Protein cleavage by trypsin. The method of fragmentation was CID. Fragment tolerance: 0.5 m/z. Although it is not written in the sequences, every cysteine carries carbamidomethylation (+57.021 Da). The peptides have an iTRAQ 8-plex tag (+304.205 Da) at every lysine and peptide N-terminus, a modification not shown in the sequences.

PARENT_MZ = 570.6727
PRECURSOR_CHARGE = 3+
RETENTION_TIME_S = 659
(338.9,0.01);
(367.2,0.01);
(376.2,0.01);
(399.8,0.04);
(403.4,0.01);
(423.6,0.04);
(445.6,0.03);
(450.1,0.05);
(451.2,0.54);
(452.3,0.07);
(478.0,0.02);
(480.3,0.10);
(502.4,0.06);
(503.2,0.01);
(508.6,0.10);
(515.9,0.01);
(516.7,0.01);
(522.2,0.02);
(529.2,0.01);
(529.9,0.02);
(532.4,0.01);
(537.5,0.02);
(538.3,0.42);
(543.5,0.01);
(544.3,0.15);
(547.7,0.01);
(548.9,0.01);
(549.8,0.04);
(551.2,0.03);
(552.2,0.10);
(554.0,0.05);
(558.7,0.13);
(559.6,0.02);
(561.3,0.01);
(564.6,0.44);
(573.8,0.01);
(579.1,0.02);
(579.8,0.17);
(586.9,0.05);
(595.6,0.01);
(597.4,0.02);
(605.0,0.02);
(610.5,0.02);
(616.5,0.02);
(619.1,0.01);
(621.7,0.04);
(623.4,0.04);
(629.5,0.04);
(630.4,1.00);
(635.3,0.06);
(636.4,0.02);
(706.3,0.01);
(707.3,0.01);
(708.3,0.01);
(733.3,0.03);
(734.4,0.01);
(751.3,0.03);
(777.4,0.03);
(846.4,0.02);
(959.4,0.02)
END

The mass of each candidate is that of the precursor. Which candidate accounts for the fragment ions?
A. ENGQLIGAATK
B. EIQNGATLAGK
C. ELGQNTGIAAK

Answer: A
Per candidate, the matched b and y ions number 9 for A, 5 for B and 6 for C.

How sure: 0.99
Interpreted peaks: b10²⁺ at 630.4 | y1 at 451.2 | prec-H2O³⁺ at 564.6 | b9²⁺ at 579.8 | b8²⁺ or y8-H2O²⁺ at 544.3 | b6²⁺ or y7-H2O²⁺ at 480.3 | b7²⁺ at 508.6 | y2 at 552.2 | y1 isotope at 452.3 | y3 at 623.4 | y5 at 751.3